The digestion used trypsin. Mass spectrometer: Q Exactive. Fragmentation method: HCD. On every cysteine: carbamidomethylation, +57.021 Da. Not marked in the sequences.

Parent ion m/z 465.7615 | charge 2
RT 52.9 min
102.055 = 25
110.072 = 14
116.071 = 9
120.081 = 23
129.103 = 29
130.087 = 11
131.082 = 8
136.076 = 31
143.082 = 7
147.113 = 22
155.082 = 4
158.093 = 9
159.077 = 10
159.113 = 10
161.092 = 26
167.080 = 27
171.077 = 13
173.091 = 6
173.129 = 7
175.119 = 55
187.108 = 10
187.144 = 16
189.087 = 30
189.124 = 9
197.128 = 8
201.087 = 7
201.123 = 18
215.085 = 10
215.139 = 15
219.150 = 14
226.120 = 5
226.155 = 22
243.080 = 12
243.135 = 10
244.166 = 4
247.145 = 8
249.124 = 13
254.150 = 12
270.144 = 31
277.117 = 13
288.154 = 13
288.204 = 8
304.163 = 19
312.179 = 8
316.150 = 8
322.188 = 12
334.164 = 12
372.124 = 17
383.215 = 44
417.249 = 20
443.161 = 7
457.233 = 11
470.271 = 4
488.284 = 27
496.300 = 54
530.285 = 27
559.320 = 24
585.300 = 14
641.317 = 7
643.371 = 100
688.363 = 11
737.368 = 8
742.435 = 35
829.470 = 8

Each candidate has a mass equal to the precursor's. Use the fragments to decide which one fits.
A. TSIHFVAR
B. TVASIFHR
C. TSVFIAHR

Candidate C. Match counts for b and y ions: 4 for A, 4 for B and 10 for C.

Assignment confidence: 99%
Marked peaks: y1+ 175.119 | y2+ 312.179 | y3+ 383.215 | y4+ 496.300 | y5+ 643.371 | y5++ 322.188 | y6+ 742.435 | y7+ 829.470 | b2+ 189.087 | b3+ 288.154 | y1-NH3+ 158.093 | b2-H2O+ 171.077 | b3-H2O+ 270.144 | a2+ 161.092 | int SV-CO 159.113 | int SV 187.108 | int VF-CO 219.150 | int VF 247.145 | immonium H 110.072 | immonium F 120.081